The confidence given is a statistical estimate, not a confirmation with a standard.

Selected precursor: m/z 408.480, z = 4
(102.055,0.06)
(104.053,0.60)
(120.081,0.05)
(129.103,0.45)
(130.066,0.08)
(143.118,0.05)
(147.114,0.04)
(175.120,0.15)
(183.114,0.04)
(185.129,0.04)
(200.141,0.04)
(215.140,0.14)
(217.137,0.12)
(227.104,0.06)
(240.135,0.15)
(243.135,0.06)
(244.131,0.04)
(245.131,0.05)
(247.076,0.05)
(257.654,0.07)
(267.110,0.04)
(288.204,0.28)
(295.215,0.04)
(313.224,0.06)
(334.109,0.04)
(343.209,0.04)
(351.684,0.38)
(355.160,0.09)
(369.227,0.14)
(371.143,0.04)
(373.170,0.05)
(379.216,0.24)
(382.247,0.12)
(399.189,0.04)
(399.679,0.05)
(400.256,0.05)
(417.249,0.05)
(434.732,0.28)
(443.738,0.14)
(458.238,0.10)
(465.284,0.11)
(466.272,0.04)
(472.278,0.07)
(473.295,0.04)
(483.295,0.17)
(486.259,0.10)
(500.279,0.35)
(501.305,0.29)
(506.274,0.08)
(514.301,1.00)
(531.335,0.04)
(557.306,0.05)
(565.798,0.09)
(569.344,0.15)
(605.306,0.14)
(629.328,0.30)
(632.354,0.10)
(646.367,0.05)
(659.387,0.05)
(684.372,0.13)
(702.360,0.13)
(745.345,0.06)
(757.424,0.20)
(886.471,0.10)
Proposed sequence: KALSTMLEKDPEIR
P(correct): 99%
PTMs: none | Molecular formula: C70H123N19O23S | Calculated mass: 1629.8760 Da | Bond coverage: 12 of 13 | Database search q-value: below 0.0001 | Organism: Nitratidesulfovibrio vulgaris | Neutral mass: 1629.891 Da
Ion assignments:
  102.06 imm. E
  104.05 imm. M
  175.12 y1+
  183.11 b2-NH3+
  185.13 internal AL
  200.14 b2+
  215.14 internal LE-CO
  217.14 internal ML-CO
  227.10 internal PE
  243.14 internal LE
  244.13 internal KD
  245.13 internal ML
  257.65 y4++
  288.20 y2+
  295.22 b3-H2O+
  313.22 b3+
  379.22 y6++
  382.25 b4-H2O+
  400.26 b4+
  417.25 y3+
  434.73 y7-H2O++
  443.74 y7++
  483.30 b5-H2O+
  486.26 b13+++
  500.28 y8++
  501.31 b5+
  514.30 y4+
  565.80 y9++
  629.33 y5+
  757.42 y6+
  886.47 y7+

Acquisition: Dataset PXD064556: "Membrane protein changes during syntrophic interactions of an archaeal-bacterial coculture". The study's record names Nitratidesulfovibrio vulgaris str. Hildenborough and Methanococcus maripaludis S2. The sample: material: whole cells; medium: CCMA medium, anaerobic, 37 °C; time: stationary phase. Peptides were generated by digestion with trypsin. The measurements used Orbitrap Exploris 480 as the mass spectrometer and HCD for fragmentation.